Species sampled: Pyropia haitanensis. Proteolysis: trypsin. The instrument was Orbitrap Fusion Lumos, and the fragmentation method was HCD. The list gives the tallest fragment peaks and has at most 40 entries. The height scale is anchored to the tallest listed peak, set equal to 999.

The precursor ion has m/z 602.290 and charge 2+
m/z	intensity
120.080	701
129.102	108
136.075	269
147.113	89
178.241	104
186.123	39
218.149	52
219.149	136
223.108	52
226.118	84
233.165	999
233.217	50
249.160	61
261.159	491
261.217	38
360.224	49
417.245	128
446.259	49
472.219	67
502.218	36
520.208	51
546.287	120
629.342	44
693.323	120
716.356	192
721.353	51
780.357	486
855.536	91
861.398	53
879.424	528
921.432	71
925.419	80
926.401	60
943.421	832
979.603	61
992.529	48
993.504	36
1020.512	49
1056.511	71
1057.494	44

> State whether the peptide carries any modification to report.
Modified: yes (oxidation on M5).

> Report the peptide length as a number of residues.
10 residues long.

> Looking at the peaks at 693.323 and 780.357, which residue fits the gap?
Observed difference: 87.034. Matching residue: serine (S). Residue mass: 87.032.

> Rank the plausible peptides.
FLYSM(+15.99)EGVNK
Est. probability: 99%

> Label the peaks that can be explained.
120.080  imm F
129.102  y1-H2O
136.075  imm Y
147.113  y1
233.165  a2
261.159  b2
360.224  y3
417.245  y4
546.287  y5
693.323  y6
716.356  y7-CH4SO
780.357  y7
879.424  y8-CH4SO
925.419  b8-H2O
943.421  b8
1056.511  y9

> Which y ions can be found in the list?
y1, y3, y4, y5, y6, y7 and y9.

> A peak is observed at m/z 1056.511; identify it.
Identity of m/z 1056.511: y9 - the last 9 residues (LYSMEGVNK), charge 1+.

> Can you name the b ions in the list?
b2 and b8.

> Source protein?
Ribulose bisphosphate carboxylase large chain (rbcL, Q760T5, Pyropia yezoensis), residues 222 to 231; number of other genes with the same peptide: 23.